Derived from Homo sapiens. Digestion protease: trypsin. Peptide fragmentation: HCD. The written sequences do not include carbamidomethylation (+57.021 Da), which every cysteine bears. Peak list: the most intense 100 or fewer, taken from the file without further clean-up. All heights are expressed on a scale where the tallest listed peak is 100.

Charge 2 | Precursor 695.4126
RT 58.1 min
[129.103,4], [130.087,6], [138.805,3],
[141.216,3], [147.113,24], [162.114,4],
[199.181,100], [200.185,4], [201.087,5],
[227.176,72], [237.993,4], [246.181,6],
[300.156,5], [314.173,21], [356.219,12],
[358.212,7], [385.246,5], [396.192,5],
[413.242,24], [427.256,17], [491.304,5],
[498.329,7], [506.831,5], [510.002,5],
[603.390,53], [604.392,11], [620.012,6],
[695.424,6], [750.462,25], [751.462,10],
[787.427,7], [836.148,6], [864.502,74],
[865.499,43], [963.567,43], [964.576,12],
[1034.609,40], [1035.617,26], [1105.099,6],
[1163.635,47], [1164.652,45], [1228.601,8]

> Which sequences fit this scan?
ILQ[Deamidated]AVNFPFLVK (prob. 99%)

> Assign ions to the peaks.
a2 (199.181), y7 (864.502), b2 (227.176), y5 (603.390), y10 (1163.635), y8 (963.567), y7 13C (865.499), y9 (1034.609), y9 13C (1035.617), y6 (750.462), internal LQ[Deamidated]AV (413.242), y1 (147.113), internal LQ[Deamidated]A (314.173), b4 (427.256), b3 (356.219), y8 13C (964.576), y5 13C (604.392), y6 13C (751.462), b7 (787.427), internal PFL (358.212), y2 (246.181), y1-NH3 (130.087), internal Q[Deamidated]A (201.087), internal Q[Deamidated]AV (300.156), a2 13C (200.185), y1-H2O (129.103)

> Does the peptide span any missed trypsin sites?
Zero missed sites.

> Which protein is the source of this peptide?
cAMP-dependent protein kinase catalytic subunit alpha (PRKACA, P17612), residues 95 to 106.

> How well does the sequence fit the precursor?
Error +2.8 ppm vs. calculated m/z 695.4107.